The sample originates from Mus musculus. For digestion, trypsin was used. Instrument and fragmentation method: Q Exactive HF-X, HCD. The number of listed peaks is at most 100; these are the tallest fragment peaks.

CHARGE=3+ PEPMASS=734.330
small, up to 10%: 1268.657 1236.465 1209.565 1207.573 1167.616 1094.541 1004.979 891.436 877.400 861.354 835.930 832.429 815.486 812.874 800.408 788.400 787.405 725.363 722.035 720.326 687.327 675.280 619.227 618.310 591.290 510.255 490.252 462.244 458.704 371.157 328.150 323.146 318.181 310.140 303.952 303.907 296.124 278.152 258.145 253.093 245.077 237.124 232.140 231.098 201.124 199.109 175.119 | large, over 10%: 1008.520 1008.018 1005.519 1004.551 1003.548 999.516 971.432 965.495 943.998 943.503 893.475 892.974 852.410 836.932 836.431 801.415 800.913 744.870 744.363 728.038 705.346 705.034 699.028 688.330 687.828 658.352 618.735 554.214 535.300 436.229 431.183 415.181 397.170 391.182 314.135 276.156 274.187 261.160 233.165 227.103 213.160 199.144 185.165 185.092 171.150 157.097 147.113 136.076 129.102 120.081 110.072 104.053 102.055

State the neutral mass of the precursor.
Computed: 2199.968 Da. Method: (m/z − 1.00728) × 3.

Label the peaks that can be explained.
147.113 [y1]; 276.156 [y2]; 391.182 [y3]; 490.252 [y4]; 618.310 [y5]; 705.346 [y6]; 852.410 [y7]; 965.495 [y8]; 1094.541 [y9]; 1209.565 [y10]; 253.093 [b2]; 861.354 [b7]; 431.183 [b7++]; 554.214 [b9++]; 1236.465 [b10]; 618.735 [b10++]; 129.102 [y1-H2O]; 258.145 [y2-H2O]; 687.327 [y6-H2O]; 102.055 [imm. E]; 104.053 [imm. M]; 110.072 [imm. H]; 120.081 [imm. F]; 136.076 [imm. Y]

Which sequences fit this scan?
HDKYMADMDELFSQVDEK (prob. 0.90)
Probably co-isolated: ANHLVPEAPTVLTHPLTYEEEEMVGR (4+), giving 175.119 [y1]; 232.140 [y2]; 323.146 [b3]; 436.229 [b4]; 535.300 [b5]; 591.290 [y5]; 832.429 [b8]